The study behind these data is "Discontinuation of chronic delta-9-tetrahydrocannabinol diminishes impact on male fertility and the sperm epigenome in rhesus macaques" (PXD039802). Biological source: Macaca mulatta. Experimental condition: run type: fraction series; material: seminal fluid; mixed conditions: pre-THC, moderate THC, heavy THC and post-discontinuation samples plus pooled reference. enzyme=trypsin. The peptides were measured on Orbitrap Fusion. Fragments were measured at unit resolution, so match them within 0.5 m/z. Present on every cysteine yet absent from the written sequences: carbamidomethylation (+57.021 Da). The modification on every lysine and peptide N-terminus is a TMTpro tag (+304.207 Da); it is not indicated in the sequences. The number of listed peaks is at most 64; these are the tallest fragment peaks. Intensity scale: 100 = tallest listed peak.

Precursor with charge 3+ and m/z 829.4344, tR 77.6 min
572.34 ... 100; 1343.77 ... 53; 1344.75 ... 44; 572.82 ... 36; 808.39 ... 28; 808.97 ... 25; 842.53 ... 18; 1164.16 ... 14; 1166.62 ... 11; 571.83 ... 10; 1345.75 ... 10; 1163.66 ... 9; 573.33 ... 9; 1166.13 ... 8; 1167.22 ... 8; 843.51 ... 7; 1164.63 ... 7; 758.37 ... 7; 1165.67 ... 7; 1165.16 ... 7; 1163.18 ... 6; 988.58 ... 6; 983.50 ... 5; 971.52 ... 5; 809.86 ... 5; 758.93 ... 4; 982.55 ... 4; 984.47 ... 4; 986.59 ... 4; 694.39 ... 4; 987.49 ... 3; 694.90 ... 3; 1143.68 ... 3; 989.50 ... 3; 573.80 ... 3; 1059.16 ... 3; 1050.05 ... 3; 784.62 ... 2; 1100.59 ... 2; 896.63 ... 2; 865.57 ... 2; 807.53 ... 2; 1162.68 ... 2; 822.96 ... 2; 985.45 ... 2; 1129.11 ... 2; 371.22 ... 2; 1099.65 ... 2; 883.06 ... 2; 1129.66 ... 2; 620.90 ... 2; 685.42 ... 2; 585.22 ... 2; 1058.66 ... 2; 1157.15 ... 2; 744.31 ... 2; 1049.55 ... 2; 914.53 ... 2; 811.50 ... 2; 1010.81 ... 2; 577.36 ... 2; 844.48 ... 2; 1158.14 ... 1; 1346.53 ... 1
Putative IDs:
1. KCMDPFQEPCTLPVR (confident, 99%)
Bonds covered: 4 of 14 | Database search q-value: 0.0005 | Measured neutral mass: 2485.281 Da | Stretches of unproven order: K1-D4, P5-F6, P9-R15
Peak identities:
| m/z | ion |
|---|---|
| 572.34 | b4++ |
| 694.39 | b6++ |
| 758.37 | b7++ |
| 842.53 | y7 |
| 843.51 | y7 isotope |
| 971.52 | y8 |
| 1099.65 | y9 |
| 1143.68 | b4 |
| 1343.77 | y11 |
| 1344.75 | y11 isotope |